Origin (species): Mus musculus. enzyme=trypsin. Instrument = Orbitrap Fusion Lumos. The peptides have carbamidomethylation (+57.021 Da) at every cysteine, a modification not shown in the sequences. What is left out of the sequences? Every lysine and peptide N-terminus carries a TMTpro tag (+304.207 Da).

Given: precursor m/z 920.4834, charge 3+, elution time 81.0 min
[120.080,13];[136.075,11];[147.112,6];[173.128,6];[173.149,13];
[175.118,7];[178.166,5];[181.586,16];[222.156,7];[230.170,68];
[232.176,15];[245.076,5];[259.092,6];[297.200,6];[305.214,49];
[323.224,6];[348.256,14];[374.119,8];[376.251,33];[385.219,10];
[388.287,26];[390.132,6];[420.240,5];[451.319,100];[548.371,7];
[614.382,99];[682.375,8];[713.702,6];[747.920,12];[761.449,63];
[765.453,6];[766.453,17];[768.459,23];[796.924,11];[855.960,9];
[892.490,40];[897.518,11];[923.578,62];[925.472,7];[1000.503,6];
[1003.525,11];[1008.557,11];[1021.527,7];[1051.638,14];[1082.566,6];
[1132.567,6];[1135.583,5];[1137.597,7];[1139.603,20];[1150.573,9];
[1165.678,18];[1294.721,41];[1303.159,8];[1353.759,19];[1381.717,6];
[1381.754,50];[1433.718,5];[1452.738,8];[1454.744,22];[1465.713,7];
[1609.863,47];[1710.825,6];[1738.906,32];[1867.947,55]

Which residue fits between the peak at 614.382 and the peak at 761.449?
Observed 147.067, residue mass 147.068, matched to phenylalanine (F).

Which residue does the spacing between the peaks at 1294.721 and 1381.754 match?
The gap amounts to 87.033; the matching residue is serine (S) at residue mass 87.032.

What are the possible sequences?
1. AKDQNESLDEEMFYK: very high

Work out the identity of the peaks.
120.080 imm(F) | 136.075 imm(Y) | 245.076 internal DE | 259.092 internal EE | 305.214 tag ion | 348.256 a1 | 374.119 internal DEE | 376.251 b1 | 390.132 internal EEM | 451.319 y1 | 614.382 y2 | 682.375 b7-H2O++ | 747.920 b8++ | 761.449 y3 | 796.924 b9-NH3++ | 892.490 y4 | 923.578 b3 | 925.472 b11-H2O++ | 1003.525 y5-H2O | 1021.527 y5 | 1051.638 b4 | 1132.567 y6-H2O | 1150.573 y6 | 1165.678 b5 | 1294.721 b6 | 1353.759 a7 | 1381.754 b7 | 1465.713 y9 | 1609.863 b9 | 1738.906 b10 | 1867.947 b11

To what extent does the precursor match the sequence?
The computed m/z is 920.4841; the error is therefore -0.8 ppm.

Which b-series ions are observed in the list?
b1, b3, b4, b5, b6, b7, b8, b9, b10 and b11.

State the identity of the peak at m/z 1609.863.
m/z 1609.863 is identified as b9, representing the first 9 residues (AKDQNESLD), charge 1+.